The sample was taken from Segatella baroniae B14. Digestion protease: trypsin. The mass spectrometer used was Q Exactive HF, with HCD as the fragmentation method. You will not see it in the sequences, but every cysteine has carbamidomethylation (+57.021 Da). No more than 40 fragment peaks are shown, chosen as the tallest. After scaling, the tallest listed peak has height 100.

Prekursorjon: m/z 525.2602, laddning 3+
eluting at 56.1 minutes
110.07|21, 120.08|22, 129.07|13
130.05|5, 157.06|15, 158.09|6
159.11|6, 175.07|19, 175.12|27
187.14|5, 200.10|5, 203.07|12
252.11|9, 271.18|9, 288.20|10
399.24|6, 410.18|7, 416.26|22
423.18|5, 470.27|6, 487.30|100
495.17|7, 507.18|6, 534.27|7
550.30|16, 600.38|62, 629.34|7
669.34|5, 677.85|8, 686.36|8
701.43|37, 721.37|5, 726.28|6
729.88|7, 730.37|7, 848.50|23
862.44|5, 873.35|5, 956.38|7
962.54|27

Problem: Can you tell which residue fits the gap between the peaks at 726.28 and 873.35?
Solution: With a residue mass of 147.07, phenylalanine (F) matches the gap of 147.07.

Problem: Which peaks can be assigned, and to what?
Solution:
ion	m/z
y1 +R	175.12
y2 +L	288.20
y3 +Q	416.26
y4 +A	487.30
y5 +I	600.38
y6 +T	701.43
y7 +F	848.50
y8 +N	962.54
y9++ +H	550.30
y11++ +GT	629.34
y12++ +N	686.36
y13++ +S	729.88
b2 +N[Deamidated]S	203.07
b7	726.28
b8 +F	873.35
y1-NH3	158.09
y2-NH3	271.18
y3-NH3	399.24
y4-NH3	470.27
y12-NH3++	677.85
y13-NH3++	721.37
b9-H2O	956.38
a2	175.07
int AQ	200.10
int HN	252.11
int NGTH	410.18
H immonium	110.07
F immonium	120.08
y13++ iso1	730.37

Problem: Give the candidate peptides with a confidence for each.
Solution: N[Deamidated]SNGTHNFTIAQLR
Estimated probability: 95%

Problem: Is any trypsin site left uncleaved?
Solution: Zero missed sites.

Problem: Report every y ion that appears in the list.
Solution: y1, y2, y3, y4, y5, y6, y7, y8, y9, y11, y12 and y13.